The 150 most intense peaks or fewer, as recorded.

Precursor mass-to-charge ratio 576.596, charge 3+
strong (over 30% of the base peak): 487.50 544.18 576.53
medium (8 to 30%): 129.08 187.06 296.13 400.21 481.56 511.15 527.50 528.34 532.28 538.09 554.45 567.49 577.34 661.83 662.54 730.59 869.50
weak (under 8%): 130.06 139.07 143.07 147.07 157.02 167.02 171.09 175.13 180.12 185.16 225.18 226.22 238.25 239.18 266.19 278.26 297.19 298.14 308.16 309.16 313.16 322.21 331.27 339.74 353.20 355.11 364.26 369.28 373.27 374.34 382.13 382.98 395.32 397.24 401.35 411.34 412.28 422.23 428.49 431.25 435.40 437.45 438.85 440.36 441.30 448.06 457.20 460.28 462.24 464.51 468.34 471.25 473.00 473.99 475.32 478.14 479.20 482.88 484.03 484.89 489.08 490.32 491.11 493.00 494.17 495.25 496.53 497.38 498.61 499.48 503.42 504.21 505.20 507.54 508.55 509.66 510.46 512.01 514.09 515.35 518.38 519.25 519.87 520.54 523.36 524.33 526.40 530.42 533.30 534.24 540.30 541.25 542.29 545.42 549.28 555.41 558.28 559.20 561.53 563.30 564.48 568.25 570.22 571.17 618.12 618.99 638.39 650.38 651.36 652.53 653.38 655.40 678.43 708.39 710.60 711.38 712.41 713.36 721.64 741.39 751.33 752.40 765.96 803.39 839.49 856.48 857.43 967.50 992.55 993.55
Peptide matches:
* VAHSDKPGSTSTAS[+79.9663]FR [90%]
* VAHSDKPGSTST[+79.9663]ASFR [5%]
The doubt is over which residue is modified.
PTMs: phosphorylation on S14 | Monoisotopic mass: 1726.7676 Da | From protein: Vesicle-associated membrane protein-associated protein A (VAPA, Q9P0L0) | Residues: 206-221 | Taxon: Homo sapiens | Precursor neutral mass: 1726.766 Da | Residues whose order the peaks leave open: V1-A2, S4-K6, P7-S11, T12-S14
Peak annotations (best match):
* 175.13 = y1
* 322.21 = y2
* 331.27 = y5^2+
* 171.09 = b2
* 308.16 = b3
* 638.39 = b6
* 462.24 = y4-H3PO4
* 563.30 = y5-H3PO4
* 650.38 = y6-H3PO4
* 751.33 = y7-H3PO4
* 661.83 = y13-H3PO4^2+
* 730.59 = y14-H3PO4^2+
* 487.50 = y14-H3PO4^3+
* 544.18 = prec-H3PO4^3+
* 564.48 = y5-H3PO4 isotope
* 651.36 = y6-H3PO4 isotope

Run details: The sample was prepared from Homo sapiens. Sample conditions: material: fresh frozen brain tissue; clinical group: normal brain. The instrument used was Orbitrap Fusion Lumos. Low-resolution MS/MS; allow 0.5 m/z on fragment masses.